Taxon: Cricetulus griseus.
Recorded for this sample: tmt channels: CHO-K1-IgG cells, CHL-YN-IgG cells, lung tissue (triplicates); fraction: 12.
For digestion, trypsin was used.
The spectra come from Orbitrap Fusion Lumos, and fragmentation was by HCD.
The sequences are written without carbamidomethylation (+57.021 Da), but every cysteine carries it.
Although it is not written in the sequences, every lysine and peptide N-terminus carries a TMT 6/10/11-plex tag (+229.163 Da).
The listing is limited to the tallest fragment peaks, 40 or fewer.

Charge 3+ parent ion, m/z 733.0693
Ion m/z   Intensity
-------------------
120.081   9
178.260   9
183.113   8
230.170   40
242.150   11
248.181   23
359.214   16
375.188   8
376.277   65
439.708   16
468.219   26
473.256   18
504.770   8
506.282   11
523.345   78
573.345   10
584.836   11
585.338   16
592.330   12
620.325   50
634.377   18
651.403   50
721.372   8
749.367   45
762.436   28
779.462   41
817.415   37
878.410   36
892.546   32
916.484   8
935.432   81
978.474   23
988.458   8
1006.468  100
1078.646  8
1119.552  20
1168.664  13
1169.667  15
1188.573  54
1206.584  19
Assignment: EFNEEGALSVLQQFK - secure, 99%
PTMs: only the fixed ones | Elemental formula: C94[13C]8H159N21[15N]2O30 | Precursor error: +1.3 ppm | Matched intensity: 79% | Protein's organism: Cricetulus griseus | Precursor neutral mass: 2196.186 Da
Annotated peaks: 120.081 (imm(F)); 230.170 (cleaved tag); 242.150 (int(LQ)); 359.214 (b1); 376.277 (y1); 506.282 (b2); 523.345 (y2); 592.330 (a3); 620.325 (b3); 634.377 (y3-NH3); 651.403 (y3); 721.372 (a4); 749.367 (b4); 762.436 (y4-NH3); 779.462 (y4); 878.410 (b5); 892.546 (y5); 935.432 (b6); 978.474 (a7); 988.458 (b7-H2O); 1006.468 (b7); 1078.646 (y7); 1119.552 (b8); 1188.573 (b9-H2O); 1206.584 (b9)